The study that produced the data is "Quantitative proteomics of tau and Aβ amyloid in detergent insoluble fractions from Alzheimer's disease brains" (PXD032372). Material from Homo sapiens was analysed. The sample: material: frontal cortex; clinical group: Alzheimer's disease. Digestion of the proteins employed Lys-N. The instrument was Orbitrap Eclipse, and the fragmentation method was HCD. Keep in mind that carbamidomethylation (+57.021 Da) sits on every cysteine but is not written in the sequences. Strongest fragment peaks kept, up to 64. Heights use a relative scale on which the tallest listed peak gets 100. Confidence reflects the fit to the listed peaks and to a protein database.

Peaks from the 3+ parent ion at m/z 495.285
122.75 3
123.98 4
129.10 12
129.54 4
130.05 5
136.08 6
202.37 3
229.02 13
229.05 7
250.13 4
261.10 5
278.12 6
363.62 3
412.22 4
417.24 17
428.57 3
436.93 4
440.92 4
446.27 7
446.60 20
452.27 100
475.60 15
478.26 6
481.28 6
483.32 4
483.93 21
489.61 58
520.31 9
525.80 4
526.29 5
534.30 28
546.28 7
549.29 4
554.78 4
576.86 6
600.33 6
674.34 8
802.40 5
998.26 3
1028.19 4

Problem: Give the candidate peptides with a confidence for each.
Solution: KRRLQQQELRE
Estimated confidence: secure, 99%
Other contenders: n/a

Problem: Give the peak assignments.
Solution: y1-H2O+ (130.05); y3+ (417.24); precursor-NH3+++ (489.61); b8++ (534.30); y4+ (546.28); y9++ (600.33); y5+ (674.34); y6+ (802.40)